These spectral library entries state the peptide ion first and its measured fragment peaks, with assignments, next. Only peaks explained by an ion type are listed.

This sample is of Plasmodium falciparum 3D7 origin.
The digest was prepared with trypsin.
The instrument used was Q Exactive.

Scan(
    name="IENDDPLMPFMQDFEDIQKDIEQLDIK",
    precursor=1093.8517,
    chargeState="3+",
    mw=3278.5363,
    msms={226.08: (28, "int. EN-H2O"), 229.12: (14, "int. DI"), 230.08: (52, "int. ND"), 242.19: (10, "y2-H2O"), 243.13: (66, "b2"), 244.09: (17, "int. EN"), 245.13: (68, "int. PF"), 258.11: (10, "int. EQ"), 260.11: (9, "int. MQ"), 260.20: (72, "y2"), 326.17: (30, "int. DPL"), 341.11: (24, "int. END-H2O"), 342.18: (29, "int. PLM"), 345.10: (64, "int. NDD"), 357.18: (38, "b3"), 359.12: (11, "int. END"), 375.13: (14, "int. MQD"), 375.22: (42, "y3"), 376.17: (43, "int. MPF"), 392.15: (9, "int. DFE"), 441.20: (12, "int. DDPL"), 442.16: (22, "int. NDDP"), 472.20: (22, "b4"), 474.14: (15, "int. ENDD"), 486.22: (19, "int. EDIQ"), 488.31: (32, "y4"), 504.23: (35, "int. PFMQ"), 520.20: (10, "int. QDFE"), 569.22: (16, "b5-H2O"), 586.31: (9, "int. PLMPF"), 587.23: (40, "b5"), 599.34: (9, "y5-NH3"), 616.37: (28, "y5"), 619.25: (44, "int. PFMQD"), 666.27: (9, "b6-H2O"), 684.28: (18, "b6"), 727.40: (14, "y6-H2O"), 745.41: (35, "y6"), 780.35: (9, "b7-NH3"), 797.37: (21, "b7"), 858.49: (27, "y7"), 928.40: (24, "b8"), 955.51: (12, "y8-H2O"), 973.52: (34, "y8"), 1101.61: (34, "y9"), 1212.65: (16, "y10-NH3"), 1229.67: (26, "y10"), 1342.76: (30, "y11"), 1457.79: (18, "y12"), 1586.83: (19, "y13"), 1733.89: (23, "y14"), 1848.92: (25, "y15"), 1959.96: (8, "y16-NH3"), 1976.98: (13, "y16"), 2108.02: (13, "y17"), 2335.12: (24, "y19-NH3"), 2352.13: (100, "y19"), 2483.17: (24, "y20"), 2693.32: (26, "y22")}
)
P(correct): 0.99

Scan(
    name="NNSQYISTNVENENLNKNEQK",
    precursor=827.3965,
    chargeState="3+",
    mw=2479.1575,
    msms={201.10: (8, "a2"), 212.07: (69, "b2-NH3"), 229.09: (100, "b2"), 257.16: (8, "y2-H2O"), 258.15: (23, "y2-NH3"), 275.17: (17, "y2"), 285.12: (8, "int. STN-H2O"), 298.11: (23, "b3-H2O"), 303.13: (19, "int. STN"), 316.13: (31, "b3"), 330.14: (6, "int. NSQ"), 340.13: (11, "int. NEN-H2O"), 343.16: (7, "int. NVE"), 358.14: (6, "int. NEN"), 379.16: (12, "int. SQY"), 386.20: (10, "y3-H2O"), 402.20: (11, "int. STNV"), 426.17: (8, "b4-H2O"), 427.16: (23, "b4-NH3"), 457.20: (7, "int. NVEN"), 518.26: (20, "y4"), 646.35: (19, "y5"), 760.40: (20, "y6"), 786.88: (9, "y13²⁺"), 880.93: (8, "y15²⁺"), 987.52: (20, "y8"), 1018.99: (12, "y17²⁺"), 1230.60: (21, "y10"), 1359.65: (40, "y11"), 1760.85: (25, "y15"), 1761.84: (36, "y15 isotope"), 1873.92: (24, "y16")}
)
P(correct): 0.99

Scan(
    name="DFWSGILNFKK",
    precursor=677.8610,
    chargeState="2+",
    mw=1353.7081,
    msms={101.11: (2, "K immonium"), 120.08: (50, "F immonium"), 129.10: (33, "y1-H2O"), 130.09: (9, "y1-NH3"), 147.11: (14, "y1"), 159.09: (100, "W immonium"), 200.14: (2, "int. LN-CO"), 228.13: (6, "int. LN"), 234.12: (3, "int. NF-CO"), 235.11: (43, "a2"), 240.13: (2, "int. SGI-H2O"), 257.20: (2, "y2-H2O"), 258.15: (6, "int. SGI"), 262.12: (4, "int. NF"), 263.10: (8, "b2"), 274.12: (4, "int. WS"), 275.21: (6, "y2"), 276.17: (6, "int. FK"), 341.22: (1, "int. ILN"), 371.23: (2, "int. SGIL"), 375.20: (2, "int. LNF"), 422.28: (5, "y3"), 449.18: (3, "b3"), 519.29: (2, "y4-NH3"), 536.32: (7, "y4"), 575.22: (2, "b5-H2O"), 649.40: (7, "y5"), 762.49: (2, "y6"), 819.51: (13, "y7"), 906.54: (25, "y8"), 1075.60: (2, "y9-NH3"), 1092.62: (9, "y9")}
)
P(correct): 0.99

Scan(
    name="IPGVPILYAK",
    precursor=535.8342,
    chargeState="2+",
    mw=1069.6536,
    msms={84.08: (18, "K-NH3 immonium"), 86.10: (100, "L/I immonium"), 101.11: (1, "K immonium"), 127.09: (4, "int. PG-CO"), 129.10: (23, "y1-H2O"), 130.09: (8, "y1-NH3"), 136.08: (21, "Y immonium"), 147.11: (15, "y1"), 155.08: (70, "int. PG"), 183.15: (18, "a2"), 197.13: (2, "int. VP"), 200.14: (19, "y2-H2O"), 211.14: (17, "b2"), 218.15: (10, "y2"), 249.16: (3, "int. LY-CO"), 254.15: (31, "int. PGV"), 268.17: (9, "b3"), 277.16: (2, "int. LY"), 324.23: (15, "int. PIL"), 339.24: (9, "a4"), 348.19: (2, "int. LYA"), 351.20: (2, "int. PGVP"), 367.23: (4, "b4"), 381.21: (12, "y3"), 464.29: (2, "b5"), 487.29: (7, "int. PILY"), 494.30: (12, "y4"), 549.38: (1, "a6"), 558.33: (6, "int. PILYA"), 577.37: (4, "b6"), 607.38: (3, "y5"), 704.44: (63, "y6"), 803.50: (3, "y7"), 860.53: (15, "y8"), 957.58: (21, "y9")}
)
P(correct): 0.99

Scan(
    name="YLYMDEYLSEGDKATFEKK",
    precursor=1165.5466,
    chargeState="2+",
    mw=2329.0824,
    msms={173.13: (5, "int. LS-CO"), 183.11: (3, "int. LS-H2O"), 200.14: (4, "int. KA"), 201.12: (11, "int. LS"), 217.08: (17, "int. SE"), 240.14: (20, "int. EK-H2O"), 245.08: (21, "int. DE"), 247.08: (5, "int. MD"), 249.16: (87, "a2"), 258.15: (6, "int. EK"), 267.12: (21, "int. YM-CO"), 275.21: (26, "y2"), 277.12: (5, "int. FE"), 277.16: (100, "b2"), 293.11: (5, "int. EY"), 295.11: (5, "int. YM"), 315.17: (3, "int. DKA"), 330.17: (7, "int. LSE"), 376.12: (18, "int. MDE"), 386.24: (6, "y3-H2O"), 390.13: (4, "int. DEY-H2O"), 404.25: (4, "y3"), 406.20: (5, "int. EYL"), 408.14: (25, "int. DEY"), 410.14: (38, "int. YMD"), 440.22: (41, "b3"), 449.21: (5, "int. ATFE"), 523.23: (4, "int. LYMD"), 539.18: (24, "int. YMDE"), 551.32: (11, "y4"), 652.37: (22, "y5"), 723.41: (18, "y6"), 787.33: (5, "a6"), 815.33: (13, "b6"), 851.50: (31, "y7"), 945.94: (6, "y16²⁺"), 966.53: (5, "y8"), 1023.55: (27, "y9"), 1134.58: (5, "y10-H2O"), 1152.60: (14, "y10"), 1157.05: (13, "p-NH3²⁺"), 1239.63: (71, "y11"), 1352.71: (42, "y12"), 1515.78: (21, "y13"), 1626.80: (11, "y14-H2O"), 1644.82: (7, "y14"), 1759.85: (24, "y15"), 1890.89: (6, "y16"), 2053.94: (6, "y17")}
)
P(correct): 0.99

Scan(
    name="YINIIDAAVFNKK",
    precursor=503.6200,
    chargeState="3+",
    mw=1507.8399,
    msms={120.08: (32, "F immonium"), 129.10: (22, "y1-H2O"), 130.09: (6, "y1-NH3"), 136.08: (100, "Y immonium"), 143.12: (2, "int. AV-CO"), 147.11: (9, "y1"), 171.11: (1, "int. AV"), 187.07: (2, "int. DA"), 199.18: (4, "int. II-CO"), 200.14: (47, "int. IN-CO"), 219.15: (2, "int. VF-CO"), 227.18: (1, "int. II"), 228.13: (39, "int. IN"), 242.15: (2, "int. AAV"), 243.14: (5, "int. NK"), 247.14: (2, "int. VF"), 249.16: (37, "a2"), 257.20: (1, "y2-H2O"), 258.11: (5, "int. DAA"), 262.12: (2, "int. FN"), 275.21: (4, "y2"), 277.15: (6, "b2"), 300.16: (2, "int. IDA"), 341.22: (5, "int. INI"), 357.18: (3, "int. DAAV"), 371.19: (2, "int. IDAA"), 372.22: (2, "y3-NH3"), 373.19: (2, "b3-H2O"), 390.22: (2, "int. FNK"), 391.20: (8, "b3"), 519.29: (2, "y4-NH3"), 536.32: (10, "y4"), 635.39: (6, "y5"), 706.42: (4, "y6"), 777.46: (5, "y7"), 875.46: (2, "y8-NH3"), 892.49: (14, "y8"), 1005.57: (9, "y9")}
)
P(correct): 0.99